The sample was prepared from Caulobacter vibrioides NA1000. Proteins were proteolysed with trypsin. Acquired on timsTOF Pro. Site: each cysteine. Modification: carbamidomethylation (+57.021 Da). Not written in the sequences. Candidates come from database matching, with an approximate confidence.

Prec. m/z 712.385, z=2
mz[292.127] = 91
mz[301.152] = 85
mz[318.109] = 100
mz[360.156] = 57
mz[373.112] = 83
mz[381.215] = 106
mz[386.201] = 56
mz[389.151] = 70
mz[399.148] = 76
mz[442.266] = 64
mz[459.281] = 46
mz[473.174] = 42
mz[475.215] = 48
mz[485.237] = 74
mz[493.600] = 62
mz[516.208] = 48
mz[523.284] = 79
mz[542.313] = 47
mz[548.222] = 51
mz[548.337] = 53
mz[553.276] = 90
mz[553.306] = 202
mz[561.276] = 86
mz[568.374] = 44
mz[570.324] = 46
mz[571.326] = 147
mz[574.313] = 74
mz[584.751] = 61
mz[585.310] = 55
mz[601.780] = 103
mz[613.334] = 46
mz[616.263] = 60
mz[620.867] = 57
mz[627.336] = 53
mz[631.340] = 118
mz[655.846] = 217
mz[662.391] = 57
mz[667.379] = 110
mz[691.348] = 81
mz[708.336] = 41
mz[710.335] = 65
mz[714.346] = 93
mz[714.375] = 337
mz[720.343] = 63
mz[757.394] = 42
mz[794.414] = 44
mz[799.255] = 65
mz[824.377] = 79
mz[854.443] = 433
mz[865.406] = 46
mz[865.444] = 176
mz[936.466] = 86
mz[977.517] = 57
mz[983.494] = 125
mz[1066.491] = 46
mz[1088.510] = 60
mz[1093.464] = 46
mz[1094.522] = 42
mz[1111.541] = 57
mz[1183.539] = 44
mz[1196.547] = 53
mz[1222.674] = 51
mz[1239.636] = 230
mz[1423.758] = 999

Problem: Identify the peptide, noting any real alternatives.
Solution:
1. LAKEQPASFAFSK (prob. 99%)

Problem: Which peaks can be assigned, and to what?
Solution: y3 381.22; y7 757.39; y8 854.44; y10 1111.54; y11 1239.64; y12(2+) 655.85; b4 442.27; b5 570.32; b6 667.38; y10-NH3 1094.52; b5-NH3 553.31; p 1423.76